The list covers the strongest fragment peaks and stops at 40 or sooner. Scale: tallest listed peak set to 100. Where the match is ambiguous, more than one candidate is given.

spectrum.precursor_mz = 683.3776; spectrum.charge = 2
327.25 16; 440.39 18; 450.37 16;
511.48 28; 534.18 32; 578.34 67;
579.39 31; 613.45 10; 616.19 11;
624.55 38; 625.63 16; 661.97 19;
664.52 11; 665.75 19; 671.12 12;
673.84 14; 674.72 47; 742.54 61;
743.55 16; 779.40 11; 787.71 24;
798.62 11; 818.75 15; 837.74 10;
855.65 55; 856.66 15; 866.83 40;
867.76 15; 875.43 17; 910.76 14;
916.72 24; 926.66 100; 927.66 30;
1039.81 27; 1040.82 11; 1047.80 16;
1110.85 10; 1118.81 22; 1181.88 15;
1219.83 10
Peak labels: y8 926.66; y6 742.54; y7 855.65; p-H2O^2 674.72; b7 624.55; y8 M+1 927.66; b6 511.48; y9 1039.81; b8 787.71; b9 916.72; b11 1118.81; b5 440.39; b10 1047.80; y6 M+1 743.55; b7 M+1 625.63; b4 327.25; y4 450.37; y11 1181.88; y7 M+1 856.66; y9 M+1 1040.82; y10 1110.85; b12 1219.83
Proposed peptides:
* ALAAIAIYEMATK (prob. 0.99)
Modified residues: none
Precursor mass error: +2.4 ppm
Share of listed intensity explained: 63%
Cleavages seen: 11 of 12
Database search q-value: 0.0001
Residues whose order the peaks leave open: A1-L2

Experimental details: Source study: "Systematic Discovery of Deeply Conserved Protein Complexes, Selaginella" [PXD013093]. The sample comes from Selaginella moellendorffii. Digestion protease: trypsin. These spectra were measured on Orbitrap Fusion Lumos. Low-resolution MS/MS; allow 0.5 m/z on fragment masses.